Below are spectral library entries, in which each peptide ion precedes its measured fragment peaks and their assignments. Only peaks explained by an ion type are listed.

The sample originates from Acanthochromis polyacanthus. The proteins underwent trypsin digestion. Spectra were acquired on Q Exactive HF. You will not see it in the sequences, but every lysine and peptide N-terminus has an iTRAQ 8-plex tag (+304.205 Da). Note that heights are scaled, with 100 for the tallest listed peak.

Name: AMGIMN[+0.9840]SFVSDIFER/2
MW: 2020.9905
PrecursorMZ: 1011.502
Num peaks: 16
175.119 58 y1
305.210 8 tag ion
348.252 9 a1
376.247 100 b1
507.287 24 b2
564.311 99 b3
649.394 9 a4
677.392 27 b4
808.427 10 b5
923.458 10 b6
1099.540 98 y9
1214.574 28 y10
1345.602 14 y11
1458.678 8 b11
1646.720 14 y14
1718.816 26 b13
ID confidence: firm, 99%